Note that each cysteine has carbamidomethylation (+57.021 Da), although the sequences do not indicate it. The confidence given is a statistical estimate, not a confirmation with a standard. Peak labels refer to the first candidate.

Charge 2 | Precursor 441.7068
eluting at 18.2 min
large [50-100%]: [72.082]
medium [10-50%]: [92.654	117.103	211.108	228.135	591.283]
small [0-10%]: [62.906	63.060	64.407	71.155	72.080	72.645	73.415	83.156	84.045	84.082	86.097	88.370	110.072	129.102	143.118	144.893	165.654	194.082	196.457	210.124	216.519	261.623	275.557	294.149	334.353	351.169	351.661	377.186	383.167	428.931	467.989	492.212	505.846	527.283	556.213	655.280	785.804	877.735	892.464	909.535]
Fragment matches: y2 +M[Oxidation]K 294.149, y4 +DM[Oxidation] 556.213, y5 +V 655.280, b2 +VQ 228.135, y1-18 129.102, y3-64 377.186, y4-64 492.212, y5-64 591.283, y6-18^2+ 383.167, b2-18 210.124, b2-17 211.108, immonium V 72.082, immonium Q-17 84.045, immonium K-17 84.082
Proposed peptide: VQVDM[Oxidation]M[Oxidation]K, probability 0.98
Modified residues: oxidation on M5 and oxidation on M6
Formula: C35H63N9O13S2
Precursor mass error: +0.4 ppm
Bonds covered: 3 of 6
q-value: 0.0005

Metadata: Sample: Sparus aurata. Recorded for this sample: material: skin mucus; treatment: hypoxia. For digestion, trypsin was used. Instrument | Q Exactive.